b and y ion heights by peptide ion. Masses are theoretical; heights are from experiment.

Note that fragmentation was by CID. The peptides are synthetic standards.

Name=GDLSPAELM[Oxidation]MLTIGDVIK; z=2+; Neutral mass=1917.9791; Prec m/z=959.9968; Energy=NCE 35
mz | Int. | assignment
286.140 | 0.4 | b3+
359.265 | 2.1 | y3+
373.172 | 3.2 | b4+
470.225 | 1.6 | b5+
474.292 | 5.3 | y4+
495.289 | 0.1 | y9++
531.314 | 19.0 | y5+
541.262 | 1.2 | b6+
625.348 | 0.5 | y11++
644.398 | 9.3 | y6+
670.304 | 4.0 | b7+
725.388 | 0.4 | y13++
745.445 | 20.2 | y7+
773.915 | 100.0 | y14++
783.388 | 4.8 | b8+
817.431 | 19.6 | y15++
858.529 | 8.7 | y8+
873.973 | 3.2 | y16++
930.424 | 4.5 | b9+
931.486 | 2.4 | y17++
989.570 | 8.9 | y9+
1061.464 | 3.2 | b10+
1136.605 | 16.4 | y10+
1174.548 | 8.3 | b11+
1249.689 | 16.4 | y11+
1275.596 | 4.3 | b12+
1378.732 | 7.0 | y12+
1388.680 | 7.1 | b13+
1445.701 | 3.5 | b14+
1449.769 | 2.1 | y13+
1546.822 | 17.0 | y14+
1560.728 | 1.1 | b15+
1633.854 | 1.2 | y15+
1659.797 | 1.6 | b16+
1772.881 | 2.6 | b17+

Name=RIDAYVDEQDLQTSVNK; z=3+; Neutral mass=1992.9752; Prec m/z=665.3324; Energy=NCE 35
mz | Int. | assignment
224.132 | 0.8 | y4++
261.156 | 34.7 | y2+
270.192 | 1.4 | b2+
310.164 | 0.7 | b5++
338.685 | 3.2 | y6++
359.698 | 3.8 | b6++
360.224 | 24.3 | y3+
385.219 | 3.2 | b3+
395.227 | 6.8 | y7++
417.211 | 2.9 | b7++
447.256 | 70.3 | y4+
452.740 | 5.8 | y8++
456.257 | 6.3 | b4+
481.733 | 30.7 | b8++
516.770 | 7.3 | y9++
545.762 | 22.3 | b9++
548.304 | 71.0 | y5+
581.291 | 7.1 | y10++
603.275 | 57.6 | b10++
619.320 | 36.3 | b5+
638.804 | 14.5 | y11++
676.362 | 42.2 | y6+
718.388 | 54.5 | b6+
723.847 | 63.9 | b12++
769.870 | 0.2 | y13++
774.370 | 100.0 | b13++
789.446 | 21.7 | y7+
805.389 | 3.3 | y14++
817.886 | 34.9 | b14++
833.415 | 17.3 | b7+
867.421 | 51.3 | b15++
904.473 | 30.2 | y8+
919.444 | 0.9 | y16++
924.442 | 57.3 | b16++
962.458 | 15.4 | b8+
1032.532 | 11.9 | y9+
1090.516 | 6.0 | b9+
1161.575 | 2.4 | y10+
1205.543 | 14.0 | b10+
1276.602 | 3.5 | y11+
1318.627 | 1.5 | b11+
1375.670 | 0.5 | y12+
1446.686 | 0.7 | b12+

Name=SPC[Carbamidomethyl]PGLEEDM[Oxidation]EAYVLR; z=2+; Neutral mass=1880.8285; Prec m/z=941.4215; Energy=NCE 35
mz | Int. | assignment
288.203 | 2.3 | y2+
345.123 | 5.1 | b3+
387.271 | 7.3 | y3+
442.175 | 0.4 | b4+
499.197 | 0.4 | b5+
506.742 | 0.1 | y8++
550.335 | 9.7 | y4+
571.263 | 1.9 | y9++
612.281 | 4.7 | b6+
621.372 | 9.0 | y5+
692.327 | 0.3 | y11++
720.837 | 1.9 | y12++
741.324 | 7.2 | b7+
750.414 | 5.7 | y6+
769.364 | 73.2 | y13++
849.379 | 100.0 | y14++
870.366 | 3.6 | b8+
897.450 | 18.2 | y7+
985.393 | 7.0 | b9+
1012.477 | 10.9 | y8+
1132.429 | 1.5 | b10+
1141.519 | 22.8 | y9+
1261.471 | 1.9 | b11+
1270.562 | 28.9 | y10+
1332.508 | 3.3 | b12+
1383.646 | 5.5 | y11+
1440.667 | 5.1 | y12+
1495.572 | 3.3 | b13+
1537.720 | 58.3 | y13+
1594.640 | 4.3 | b14+
1697.751 | 4.4 | y14+
1707.724 | 3.2 | b15+

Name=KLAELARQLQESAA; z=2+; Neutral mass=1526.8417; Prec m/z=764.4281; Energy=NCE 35
mz | Int. | assignment
242.186 | 0.7 | b2+
248.124 | 0.2 | y3+
313.223 | 0.9 | b3+
377.167 | 1.1 | y4+
442.266 | 1.4 | b4+
451.738 | 0.2 | y8++
455.777 | 0.6 | b8++
487.257 | 2.8 | y9++
505.225 | 3.5 | y5+
512.319 | 2.3 | b9++
555.350 | 4.0 | b5+
576.348 | 9.8 | b10++
608.320 | 0.6 | y11++
618.309 | 1.7 | y6+
626.387 | 4.1 | b6+
640.870 | 37.5 | b11++
684.386 | 27.1 | b12++
700.381 | 0.9 | y13++
719.904 | 100.0 | b13++
746.368 | 6.5 | y7+
782.488 | 6.1 | b7+
902.469 | 6.0 | y8+
910.547 | 5.6 | b8+
973.506 | 6.5 | y9+
1023.631 | 18.7 | b9+
1086.590 | 6.2 | y10+
1151.690 | 10.1 | b10+
1215.633 | 2.4 | y11+
1280.732 | 1.8 | b11+
1286.670 | 6.0 | y12+
1367.764 | 0.4 | b12+
1399.754 | 3.0 | y13+
1438.801 | 0.1 | b13+

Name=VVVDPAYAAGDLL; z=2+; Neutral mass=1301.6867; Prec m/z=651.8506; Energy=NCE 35
mz | Int. | assignment
199.144 | 3.5 | b2+
245.186 | 4.6 | y2+
298.213 | 7.1 | b3+
360.213 | 1.4 | y3+
413.239 | 10.6 | b4+
417.234 | 7.9 | y4+
488.271 | 64.0 | y5+
510.292 | 1.4 | b5+
559.309 | 77.7 | y6+
581.329 | 12.8 | b6+
722.372 | 11.2 | y7+
744.393 | 90.8 | b7+
793.409 | 1.3 | y8+
815.430 | 100.0 | b8+
886.467 | 24.3 | b9+
890.462 | 19.6 | y9+
943.488 | 2.9 | b10+
1005.489 | 22.5 | y10+
1058.515 | 44.9 | b11+
1104.557 | 1.3 | y11+
1171.599 | 13.5 | b12+
1203.626 | 0.1 | y12+

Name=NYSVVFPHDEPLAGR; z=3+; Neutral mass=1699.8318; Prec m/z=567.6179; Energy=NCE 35
mz | Int. | assignment
175.119 | 0.1 | y1+
208.634 | 0.1 | y4++
232.140 | 0.3 | y2+
257.161 | 0.1 | y5++
278.114 | 9.8 | b2+
303.178 | 0.2 | y3+
321.682 | 0.1 | y6++
365.146 | 1.7 | b3+
379.196 | 0.1 | y7++
416.262 | 0.2 | y4+
447.725 | 7.2 | y8++
464.214 | 1.7 | b4+
496.251 | 5.7 | y9++
513.314 | 2.1 | y5+
563.282 | 0.2 | b5+
569.786 | 0.3 | y10++
594.770 | 0.2 | b10++
619.320 | 16.8 | y11++
642.357 | 0.9 | y6+
643.296 | 0.6 | b11++
668.854 | 22.2 | y12++
710.351 | 0.4 | b6+
712.370 | 100.0 | y13++
757.384 | 1.7 | y7+
793.902 | 1.2 | y14++
807.404 | 0.3 | b7+
894.443 | 0.3 | y8+
944.462 | 0.1 | b8+
991.496 | 0.7 | y9+
1059.489 | 0.1 | b9+
1138.564 | 0.1 | y10+
1188.532 | 0.1 | b10+
1237.632 | 0.1 | y11+
1285.585 | 0.1 | b11+

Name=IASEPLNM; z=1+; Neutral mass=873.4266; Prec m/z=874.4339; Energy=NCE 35
mz | Int. | assignment
264.101 | 4.5 | y2+
272.160 | 0.1 | b3+
377.185 | 1.2 | y3+
401.203 | 1.4 | b4+
474.238 | 100.0 | y4+
498.256 | 2.3 | b5+
603.281 | 4.2 | y5+
611.340 | 8.3 | b6+
690.313 | 13.4 | y6+
725.383 | 18.5 | b7+
761.350 | 1.3 | y7+

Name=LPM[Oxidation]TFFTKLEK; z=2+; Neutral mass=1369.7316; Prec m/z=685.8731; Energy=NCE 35
mz | Int. | assignment
211.144 | 0.9 | b2+
276.155 | 3.1 | y2+
358.180 | 1.3 | b3+
383.229 | 6.4 | y6++
389.239 | 4.1 | y3+
456.763 | 0.4 | y7++
459.227 | 2.1 | b4+
507.287 | 0.9 | y8++
517.334 | 3.4 | y4+
580.805 | 14.7 | y9++
606.296 | 3.3 | b5+
612.820 | 4.9 | b10++
618.382 | 5.4 | y5+
629.331 | 100.0 | y10++
753.364 | 2.0 | b6+
765.451 | 14.7 | y6+
854.412 | 1.2 | b7+
912.519 | 10.9 | y7+
982.507 | 4.0 | b8+
1013.567 | 15.8 | y8+
1095.591 | 4.5 | b9+
1160.602 | 10.7 | y9+
1224.633 | 8.0 | b10+
1257.655 | 1.1 | y10+

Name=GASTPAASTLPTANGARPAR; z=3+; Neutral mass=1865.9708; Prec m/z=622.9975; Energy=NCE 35
mz | Int. | assignment
216.098 | 0.3 | b3+
246.156 | 0.1 | y2+
250.159 | 0.1 | y4++
285.677 | 0.1 | y5++
314.188 | 0.1 | y6++
317.146 | 2.5 | b4+
343.209 | 0.1 | y3+
371.209 | 0.1 | y7++
406.728 | 0.1 | y8++
414.198 | 0.2 | b5+
485.235 | 0.3 | b6+
499.310 | 0.1 | y4+
505.778 | 3.7 | y10++
556.273 | 0.7 | b7+
562.320 | 2.1 | y11++
570.347 | 0.3 | y5+
612.844 | 4.3 | y12++
643.305 | 0.3 | b8+
656.360 | 9.0 | y13++
691.879 | 4.9 | y14++
727.397 | 3.9 | y15++
741.411 | 0.1 | y7+
744.352 | 0.3 | b9+
775.924 | 100.0 | y16++
811.418 | 0.1 | b18++
812.449 | 0.1 | y8+
826.447 | 3.9 | y17++
846.937 | 0.1 | b19++
857.436 | 0.4 | b10+
905.482 | 0.1 | y19++
913.496 | 0.1 | y9+
954.489 | 0.1 | b11+
1010.549 | 0.1 | y10+
1126.574 | 0.1 | b13+

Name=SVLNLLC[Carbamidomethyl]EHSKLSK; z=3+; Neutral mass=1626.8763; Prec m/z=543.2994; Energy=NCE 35
mz | Int. | assignment
174.118 | 0.1 | y3++
187.108 | 5.2 | b2+
234.145 | 0.4 | y2+
238.166 | 0.1 | y4++
300.192 | 1.3 | b3+
347.229 | 0.2 | y3+
350.211 | 0.3 | y6++
414.235 | 1.4 | b4+
414.732 | 1.4 | y7++
475.324 | 1.7 | y4+
494.748 | 4.5 | y8++
527.319 | 1.9 | b5+
533.771 | 5.8 | b9++
551.290 | 6.0 | y9++
562.356 | 0.4 | y5+
577.287 | 0.4 | b10++
607.832 | 6.5 | y10++
640.403 | 0.7 | b6+
641.335 | 0.4 | b11++
664.853 | 20.9 | y11++
697.877 | 0.3 | b12++
699.415 | 0.5 | y6+
721.395 | 100.0 | y12++
741.393 | 0.5 | b13++
770.929 | 0.4 | y13++
800.433 | 0.1 | b7+
828.457 | 0.4 | y7+
929.476 | 0.1 | b8+
988.488 | 0.1 | y8+
1066.535 | 0.1 | b9+
1101.572 | 0.1 | y9+

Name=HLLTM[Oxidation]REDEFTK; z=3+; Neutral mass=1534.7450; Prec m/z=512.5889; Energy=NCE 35
mz | Int. | assignment
147.113 | 1.2 | y1+
198.118 | 0.1 | y3++
233.145 | 0.2 | b4++
248.160 | 3.3 | y2+
251.150 | 33.1 | b2+
306.662 | 0.1 | b5++
364.234 | 3.1 | b3+
395.229 | 8.3 | y3+
449.234 | 3.4 | b7++
462.725 | 1.9 | y7++
465.282 | 1.9 | b4+
506.748 | 36.3 | b8++
524.271 | 11.1 | y4+
536.242 | 1.0 | y8++
571.269 | 21.4 | b9++
586.766 | 10.9 | y9++
612.317 | 11.7 | b5+
639.298 | 4.0 | y5+
643.308 | 100.0 | y10++
644.803 | 34.8 | b10++
695.327 | 20.2 | b11++
699.850 | 62.1 | y11++
768.341 | 1.9 | y6+
768.419 | 1.9 | b6+
897.461 | 0.3 | b7+
924.442 | 0.2 | y7+
1012.488 | 0.4 | b8+
1071.478 | 0.1 | y8+
1141.531 | 0.5 | b9+
1172.525 | 0.1 | y9+
1288.599 | 0.2 | b10+

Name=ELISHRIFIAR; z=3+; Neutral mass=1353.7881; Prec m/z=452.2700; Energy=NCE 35
mz | Int. | assignment
175.119 | 3.5 | y1+
180.124 | 0.3 | y3++
243.134 | 9.4 | b2+
246.156 | 2.1 | y2+
253.658 | 0.6 | y4++
290.658 | 0.1 | b5++
310.200 | 10.0 | y5++
356.218 | 1.5 | b3+
359.240 | 19.4 | y3+
368.709 | 2.5 | b6++
388.250 | 32.2 | y6++
425.251 | 10.4 | b7++
443.250 | 7.8 | b4+
456.780 | 23.4 | y7++
498.785 | 2.3 | b8++
500.296 | 95.7 | y8++
506.309 | 16.5 | y4+
555.327 | 1.2 | b9++
556.838 | 100.0 | y9++
580.309 | 0.9 | b5+
590.846 | 2.2 | b10++
613.380 | 2.9 | y10++
619.393 | 6.5 | y5+
736.410 | 0.4 | b6+
775.494 | 0.2 | y6+

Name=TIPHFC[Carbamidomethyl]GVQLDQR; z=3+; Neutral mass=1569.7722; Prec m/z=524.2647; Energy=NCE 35
mz | Int. | assignment
152.092 | 0.1 | y2++
175.119 | 0.3 | y1+
209.606 | 0.1 | y3++
215.139 | 6.4 | b2+
225.129 | 0.2 | b4++
266.148 | 0.7 | y4++
303.178 | 5.3 | y2+
312.192 | 0.1 | b3+
330.177 | 2.4 | y5++
378.679 | 0.3 | b6++
379.711 | 0.2 | y6++
407.189 | 0.2 | b7++
408.222 | 0.2 | y7++
418.204 | 4.1 | y3+
449.251 | 0.4 | b4+
456.723 | 6.5 | b8++
488.237 | 0.8 | y8++
531.289 | 4.5 | y4+
561.772 | 0.5 | y9++
577.295 | 3.0 | b10++
596.319 | 0.2 | b5+
630.301 | 0.2 | y10++
634.808 | 4.1 | b11++
659.347 | 7.9 | y5+
678.828 | 100.0 | y11++
735.370 | 0.2 | y12++
756.350 | 0.4 | b6+
758.416 | 0.3 | y6+
813.371 | 0.5 | b7+
815.437 | 0.3 | y7+
912.440 | 1.9 | b8+
975.468 | 0.1 | y8+
1040.498 | 0.5 | b9+
1122.536 | 0.1 | y9+

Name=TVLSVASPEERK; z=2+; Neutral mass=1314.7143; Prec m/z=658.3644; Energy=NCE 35
mz | Int. | assignment
201.123 | 7.6 | b2+
303.214 | 7.2 | y2+
314.207 | 6.3 | b3+
373.196 | 1.5 | y6++
401.239 | 4.4 | b4+
408.714 | 2.7 | y7++
432.257 | 20.4 | y3+
458.248 | 7.9 | y8++
500.308 | 2.5 | b5+
501.764 | 23.1 | y9++
558.306 | 93.5 | y10++
561.299 | 2.4 | y4+
571.345 | 3.9 | b6+
585.312 | 4.9 | b11++
607.841 | 2.8 | y11++
658.352 | 0.2 | y5+
658.377 | 0.2 | b7+
745.384 | 70.3 | y6+
755.430 | 0.2 | b8+
816.421 | 100.0 | y7+
884.472 | 1.7 | b9+
915.489 | 22.3 | y8+
1002.521 | 31.8 | y9+
1013.515 | 1.6 | b10+
1115.605 | 16.9 | y10+
1169.616 | 13.6 | b11+
1214.674 | 0.3 | y11+